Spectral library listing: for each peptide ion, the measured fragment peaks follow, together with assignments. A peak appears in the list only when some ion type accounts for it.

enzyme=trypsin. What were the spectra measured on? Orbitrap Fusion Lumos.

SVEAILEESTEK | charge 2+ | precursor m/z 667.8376
102.0549 3 E immonium
129.1021 3 y1-H2O
130.0859 2 y1-NH3
147.1126 5 y1
157.1331 2 int AI-CO
159.1126 100 a2
173.0917 4 int EA-CO
183.0765 3 int EA-H2O
185.1277 2 int AI
187.1075 52 b2
199.1800 2 int IL-CO
201.0868 12 int EA
201.1231 1 int VE-CO
215.1384 1 int LE-CO
227.1752 3 int IL
229.1172 2 int VE
243.1333 5 int LE
258.1445 4 y2-H2O
259.0911 2 int EE
276.1548 5 y2
296.1585 2 int EAI-H2O
298.1395 3 b3-H2O
300.1552 3 int VEA
314.1706 5 int EAI
316.1496 34 b3
356.2159 1 int ILE
359.1905 3 y3-H2O
369.1755 6 b4-H2O
372.1740 4 int LEE
377.2016 11 y3
387.1866 33 b4
418.2047 2 y7²⁺
427.2560 2 int EAIL
446.2245 2 y4-H2O
447.1692 1 int EEST
464.2341 20 y4
482.2585 3 b5-H2O
500.2705 4 b5
575.2665 5 y5-H2O
593.2772 24 y5
704.3104 8 y6-H2O
722.3199 41 y6
817.3926 4 y7-H2O
835.4026 84 y7
948.4855 36 y8
1001.5175 2 y9-H2O
1019.5229 36 y9
1130.5573 8 y10-H2O
1148.5667 42 y10
How sure: 99%

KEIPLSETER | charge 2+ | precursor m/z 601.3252
101.1073 2 a1
175.1187 4 y1
183.1490 1 int IP-CO
211.1431 1 int IP
240.1338 12 b2-H2O
241.1163 4 b2-NH3
258.1445 5 b2
343.2333 3 a3
353.2177 9 b3-H2O
354.1999 3 b3-NH3
371.2282 15 b3
405.2089 2 y3
534.2510 1 y4
621.2825 6 y5
734.3673 5 y6
813.4070 2 y7-H2O
814.3953 4 y7-NH3
831.4190 100 y7
944.5030 19 y8
1055.5319 2 y9-H2O
1073.5452 14 y9
1201.6410 14 parent
How sure: 99%

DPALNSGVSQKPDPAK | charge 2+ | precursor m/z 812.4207
129.1021 11 y1-H2O
130.0862 3 y1-NH3
141.1020 5 int PA-CO
147.1126 9 y1
157.1332 2 int AL-CO
169.0969 14 int PA
185.0918 17 a2
185.1277 2 int AL
187.1079 2 int VS
195.0755 1 b2-H2O
200.1394 2 y2-H2O
202.0818 3 int NS
213.0866 34 b2
216.0975 6 int SQ
218.1493 5 y2
228.1338 3 int LN
244.1293 2 int SGV
256.1289 5 a3
266.1130 14 b3-H2O
282.1803 6 int PAL
284.1235 100 b3
297.1921 3 y3-H2O
315.1668 2 int LNS
315.2021 60 y3
341.1821 4 int KPD
344.1920 6 int SQK
358.1705 3 int NSGV
369.2135 8 a4
372.1872 2 int LNSG
379.1967 2 b4-H2O
396.2246 3 int PALN
397.2080 17 b4
430.2289 4 y4
483.2574 2 a5
494.2275 2 b5-NH3
509.2716 4 y5-H2O
511.2506 8 b5
527.2816 40 y5
580.2749 1 b6-H2O
581.2596 1 b6-NH3
598.2804 4 b6
637.2971 1 b7-H2O
638.2742 2 b7-NH3
726.3763 2 a8
737.3452 4 b8-NH3
754.3713 2 b8
766.4152 3 y7-NH3
783.4362 4 y7
841.4091 2 b9
870.4658 28 y8
969.5347 7 y9
1009.5240 1 y10-NH3
1026.5507 26 y10
1079.5469 1 b11-H2O
1095.5714 2 y11-H2O
1097.5593 3 b11
1113.5874 28 y11
1194.6053 7 b12
1210.6064 11 y12-NH3
1227.6305 45 y12
1309.6376 7 b13
1323.6927 5 y13-NH3
1340.7131 15 y13
1491.7865 4 y15-NH3
1508.8019 12 y15
How sure: 99%